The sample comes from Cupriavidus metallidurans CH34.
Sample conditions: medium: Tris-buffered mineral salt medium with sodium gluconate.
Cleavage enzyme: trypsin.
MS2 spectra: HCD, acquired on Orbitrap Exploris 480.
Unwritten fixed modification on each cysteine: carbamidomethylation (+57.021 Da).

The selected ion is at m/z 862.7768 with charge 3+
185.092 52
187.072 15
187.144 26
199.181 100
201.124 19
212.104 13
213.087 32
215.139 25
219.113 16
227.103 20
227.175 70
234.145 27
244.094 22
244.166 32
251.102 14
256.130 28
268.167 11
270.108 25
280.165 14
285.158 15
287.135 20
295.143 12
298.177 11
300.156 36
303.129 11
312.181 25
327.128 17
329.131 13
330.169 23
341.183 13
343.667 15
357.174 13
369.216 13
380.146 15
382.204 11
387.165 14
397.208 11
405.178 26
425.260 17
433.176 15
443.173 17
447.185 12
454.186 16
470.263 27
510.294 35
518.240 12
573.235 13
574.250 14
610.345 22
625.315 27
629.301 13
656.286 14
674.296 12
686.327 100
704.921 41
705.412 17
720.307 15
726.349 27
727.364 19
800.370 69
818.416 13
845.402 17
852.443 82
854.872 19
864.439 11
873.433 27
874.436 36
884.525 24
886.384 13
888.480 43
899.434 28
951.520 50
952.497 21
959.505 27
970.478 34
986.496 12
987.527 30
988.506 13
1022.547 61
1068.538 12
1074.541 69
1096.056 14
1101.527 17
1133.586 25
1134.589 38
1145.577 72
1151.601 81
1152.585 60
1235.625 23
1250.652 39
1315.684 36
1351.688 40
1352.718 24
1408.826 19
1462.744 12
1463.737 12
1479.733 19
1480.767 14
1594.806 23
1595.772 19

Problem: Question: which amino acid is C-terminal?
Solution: Residue: arginine (R).

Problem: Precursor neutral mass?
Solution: Neutral mass: 2585.309 Da; formula: (m/z − 1.00728) × 3.

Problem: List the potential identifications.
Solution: ILTTAYSELDQTVEAVNQGQIHR (99%)

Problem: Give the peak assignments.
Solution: 312.181 = y2; 425.260 = y3; 610.345 = y5; 852.443 = y7; 951.520 = y8; 1022.547 = y9; 1151.601 = y10; 1250.652 = y11; 1351.688 = y12; 1594.806 = y14; 227.175 = b2; 1235.625 = b11; 1133.586 = y10-H2O; 1462.744 = y13-NH3; 199.181 = a2; 285.158 = int(AVN); 300.156 = int(VEA); 330.169 = int(SEL); 380.146 = int(YSE); 1463.737 = y13-NH3 iso1

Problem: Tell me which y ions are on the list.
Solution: y2, y3, y5, y7, y8, y9, y10, y11, y12 and y14.

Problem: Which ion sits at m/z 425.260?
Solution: That peak, m/z 425.260, is y3: the last 3 residues (IHR), charge 1+.

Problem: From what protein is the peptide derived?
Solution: Response regulaotr, CheY family belongs to the phcBSRQ operon that regulates phcA (phcQ, Q1LJ54), residues 87 to 109.